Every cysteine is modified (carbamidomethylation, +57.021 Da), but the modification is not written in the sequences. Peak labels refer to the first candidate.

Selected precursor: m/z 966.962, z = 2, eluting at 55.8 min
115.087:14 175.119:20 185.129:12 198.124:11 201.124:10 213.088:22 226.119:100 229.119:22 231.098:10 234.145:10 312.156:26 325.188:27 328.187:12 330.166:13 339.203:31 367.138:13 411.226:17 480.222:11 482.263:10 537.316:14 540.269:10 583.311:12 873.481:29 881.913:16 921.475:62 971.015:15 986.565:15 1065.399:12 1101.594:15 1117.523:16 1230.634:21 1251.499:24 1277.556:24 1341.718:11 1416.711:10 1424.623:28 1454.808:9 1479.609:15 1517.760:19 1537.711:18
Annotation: 234.145 [y2]; 482.263 [y4]; 583.311 [y5]; 1117.523 [y10]; 1277.556 [y11]; 1424.623 [y12]; 1537.711 [y13]; 881.913 [y15 2+]
Best match: GLPQLFCSSSCLTTFSK, probability 0.99
Formula: C84H133N21O27S2; Monoisotopic mass: 1931.9121 Da; Share of listed intensity explained: 17%; Bonds covered: 8 of 16; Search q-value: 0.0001; From protein: Zinc finger MYM-type protein 3 (ZMYM3, Q14202); Location: 329-345; Measured neutral mass: 1931.909 Da

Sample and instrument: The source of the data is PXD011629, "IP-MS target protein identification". The sample: material: SDS-PAGE gel band of immunoprecipitate; treatment: immunoprecipitation with monoclonal antibody; extract: antibody pull-down, in-gel digest. The protein sample was treated with trypsin for digestion. The fragmentation method was HCD.